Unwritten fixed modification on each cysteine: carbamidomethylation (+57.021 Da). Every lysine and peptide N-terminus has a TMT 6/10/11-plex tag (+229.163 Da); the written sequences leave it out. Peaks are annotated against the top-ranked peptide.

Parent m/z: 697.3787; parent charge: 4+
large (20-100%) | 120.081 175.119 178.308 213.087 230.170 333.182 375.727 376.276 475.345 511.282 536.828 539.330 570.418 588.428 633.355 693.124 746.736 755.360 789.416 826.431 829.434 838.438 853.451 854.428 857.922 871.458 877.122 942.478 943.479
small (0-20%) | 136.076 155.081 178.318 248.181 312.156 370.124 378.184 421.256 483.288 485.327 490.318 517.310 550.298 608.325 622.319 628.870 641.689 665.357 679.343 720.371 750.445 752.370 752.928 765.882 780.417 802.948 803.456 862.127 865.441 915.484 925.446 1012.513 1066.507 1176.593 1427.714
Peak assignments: 175.119 -> y1 +R, 421.256 -> y3 +FV, 550.298 -> y4 +E, 679.343 -> y5 +E, 865.441 -> y7 +SV, 765.882 -> y13²⁺, 857.922 -> y15²⁺ +PS, 829.434 -> y23³⁺, 633.355 -> b5, 803.456 -> b7 +LG, 536.828 -> b9²⁺ +IR, 628.870 -> b11²⁺ +PS, 789.416 -> b21³⁺, 838.438 -> b22³⁺ +F, 871.458 -> b23³⁺ +V, 1012.513 -> y18-NH3²⁺, 693.124 -> precursor-NH3⁴⁺, 120.081 -> Imm-F, 230.170 -> intact tag
Peptide call: AGFGALGIRPSPPGREESVEEFVR
Est. probability: 90%
Theoretical neutral mass: 2785.4714 Da
Explained intensity: 29%
Bonds covered: 11 of 23
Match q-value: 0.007
Residues the ladder does not order: G2-A5, L6-G7, I8-R9, P10-S11, P12-E17, S18-V19

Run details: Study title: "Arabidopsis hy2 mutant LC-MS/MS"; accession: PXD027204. The biological material was derived from Arabidopsis thaliana. Sample details: strain: Col-4; material: seedlings; genotype: wild type; medium: half-strength Murashige and Skoog, 1% sucrose, agar; fraction: 5. The protease used was trypsin. MS2 spectra: HCD, acquired on Orbitrap Fusion Lumos.